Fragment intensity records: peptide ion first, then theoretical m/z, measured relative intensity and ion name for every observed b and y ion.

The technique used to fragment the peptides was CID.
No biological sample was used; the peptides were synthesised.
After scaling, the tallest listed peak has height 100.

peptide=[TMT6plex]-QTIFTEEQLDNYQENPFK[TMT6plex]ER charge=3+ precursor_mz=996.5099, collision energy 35
304.1616|2 (y2)
331.2133|2 (y3^2+)
358.2288|12 (b1)
453.2740|16 (y5^2+)
459.2765|14 (b2)
510.2954|25 (y6^2+)
572.3605|27 (b3)
574.8167|5 (y7^2+)
638.8460|8 (y8^2+)
661.4194|6 (y3)
719.4290|24 (b4)
720.3777|25 (y9^2+)
777.3991|100 (y10^2+)
808.4879|3 (y4)
820.4766|13 (b5)
834.9126|8 (y11^2+)
891.4547|13 (y12^2+)
905.5406|37 (y5)
949.5192|26 (b6)
955.4839|23 (y13^2+)
1019.5836|24 (y6)
1078.5618|25 (b7)
1084.5265|7 (y15^2+)
1135.0503|27 (y16^2+)
1148.6261|15 (y7)
1206.6204|22 (b8)
1208.5846|51 (y17^2+)
1265.1266|10 (y18^2+)
1276.6847|17 (y8)
1315.6504|48 (y19^2+)
1319.7045|14 (b9)
1342.6841|14 (b18^2+)
1407.2053|31 (b19^2+)
1434.7314|65 (b10)
1439.7480|6 (y9)
1548.7743|6 (b11)
1553.7910|11 (y10)
1668.8179|9 (y11)
1711.8376|6 (b12)
1781.9020|4 (y12)
1839.8962|3 (b13)
1968.9388|7 (b14)

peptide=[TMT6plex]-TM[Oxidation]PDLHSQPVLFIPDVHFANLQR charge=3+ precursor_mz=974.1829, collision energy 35
301.1745|2 (y5^2+)
416.2616|5 (y3)
443.2381|2 (y7^2+)
470.7416|3 (b6^2+)
478.2533|2 (b2)
492.7723|8 (y8^2+)
514.2576|6 (b7^2+)
578.2869|32 (b8^2+)
598.8122|8 (y10^2+)
601.3416|3 (y5)
626.8133|10 (b9^2+)
655.3542|3 (y11^2+)
676.3475|27 (b10^2+)
690.3330|11 (b4)
732.8895|36 (b11^2+)
748.4100|8 (y6)
785.4304|3 (y13^2+)
803.4171|10 (b5)
806.4238|100 (b12^2+)
834.9647|2 (y14^2+)
862.9658|30 (b13^2+)
883.4910|14 (y15^2+)
885.4689|21 (y7)
911.4922|5 (b14^2+)
940.4760|14 (b6)
947.5203|30 (y16^2+)
984.5374|8 (y8)
991.0363|5 (y17^2+)
1018.5399|5 (b16^2+)
1027.5081|3 (b7)
1059.5658|8 (y18^2+)
1087.0693|3 (b17^2+)
1099.5643|3 (y9)
1116.1078|10 (y19^2+)
1155.5665|10 (b8)
1160.6035|10 (b18^2+)
1173.6213|2 (y20^2+)
1196.6171|95 (y10)
1222.1477|3 (y21^2+)
1252.6194|3 (b9)
1295.6654|3 (y22^2+)
1309.7012|17 (y11)
1351.6877|11 (b10)
1373.7148|5 (b22^2+)
1456.7695|16 (y12)
1464.7719|2 (b11)
1569.8536|10 (y13)
1765.9749|5 (y15)

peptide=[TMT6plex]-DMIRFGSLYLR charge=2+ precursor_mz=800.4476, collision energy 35
345.1971|5 (b1)
476.2376|3 (b2)
506.2903|2 (y8^2+)
562.8324|1 (y9^2+)
564.3504|1 (y4)
575.3181|1 (b8^2+)
589.3217|2 (b3)
628.3526|100 (y10^2+)
651.3824|1 (y5)
656.8497|8 (b9^2+)
708.4039|5 (y6)
713.3917|10 (b10^2+)
745.4228|3 (b4)
855.4723|11 (y7)
1149.6288|1 (b8)
1255.6980|3 (y10)
1312.6921|3 (b9)
1425.7761|10 (b10)

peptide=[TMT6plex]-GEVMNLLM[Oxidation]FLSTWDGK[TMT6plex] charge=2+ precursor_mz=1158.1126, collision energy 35
376.2757|10 (y1)
416.2343|20 (b2)
433.2972|100 (y2)
515.3027|20 (b3)
548.3242|10 (y3)
646.3431|20 (b4)
734.4034|20 (y4)
760.3861|30 (b5)
835.4511|20 (y5)
873.4702|40 (b6)
922.4832|50 (y6)
986.5542|60 (b7)
1035.5673|30 (y7)
1133.5896|20 (b8)
1182.6356|30 (y8)
1280.6581|20 (b9)
1329.6710|40 (y9)
1393.7421|30 (b10)
1442.7551|20 (y10)
1669.8821|10 (y12)
1882.9281|40 (b14)

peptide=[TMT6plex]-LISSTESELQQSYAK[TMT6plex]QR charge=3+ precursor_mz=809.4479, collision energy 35
303.1775|5 (y2)
330.7213|3 (y3^2+)
343.2543|32 (b1)
447.7716|9 (y5^2+)
456.3383|24 (b2)
491.2876|8 (y6^2+)
543.3704|17 (b3)
555.3169|8 (y7^2+)
619.3462|15 (y8^2+)
630.4024|14 (b4)
660.4354|21 (y3)
675.8882|56 (y9^2+)
731.4501|35 (b5)
740.4095|11 (y10^2+)
783.9255|55 (y11^2+)
860.4927|32 (b6)
894.5359|18 (y5)
898.9706|15 (y13^2+)
942.4866|32 (y14^2+)
947.5247|15 (b7)
981.5679|36 (y6)
986.0027|77 (y15^2+)
1042.5447|100 (y16^2+)
1062.5831|18 (b15^2+)
1076.5673|55 (b8)
1109.6265|23 (y7)
1126.6123|61 (b16^2+)
1189.6514|20 (b9)
1237.6851|15 (y8)
1317.7100|11 (b10)
1350.7692|5 (y9)
1445.7686|5 (b11)
1532.8005|2 (b12)
1566.8438|5 (y11)

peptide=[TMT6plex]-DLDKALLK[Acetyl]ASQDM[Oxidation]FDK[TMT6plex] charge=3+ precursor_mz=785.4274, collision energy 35
345.1971|9 (b1)
376.2757|64 (y1)
386.7238|5 (b5^2+)
393.2069|3 (y4^2+)
443.2658|3 (b6^2+)
450.7204|7 (y5^2+)
458.2812|4 (b2)
491.3027|60 (y2)
499.8078|16 (b7^2+)
514.7496|32 (y6^2+)
558.2657|39 (y7^2+)
573.3082|5 (b3)
584.8606|73 (b8^2+)
593.7842|35 (y8^2+)
620.3792|100 (b9^2+)
638.3711|23 (y3)
663.8951|20 (b10^2+)
678.8370|25 (y9^2+)
701.4031|29 (b4)
727.9244|47 (b11^2+)
735.3790|3 (y10^2+)
772.4402|12 (b5)
791.9210|5 (y11^2+)
858.9556|31 (b13^2+)
885.5243|16 (b6)
900.4334|66 (y5)
932.4898|64 (b14^2+)
949.0005|6 (y14^2+)
990.0033|19 (b15^2+)
998.6083|22 (b7)
1005.5426|15 (y15^2+)
1028.4921|22 (y6)
1115.5240|30 (y7)
1168.7139|20 (b8)
1186.5612|26 (y8)
1239.7510|19 (b9)
1326.7831|8 (b10)
1356.6666|2 (y9)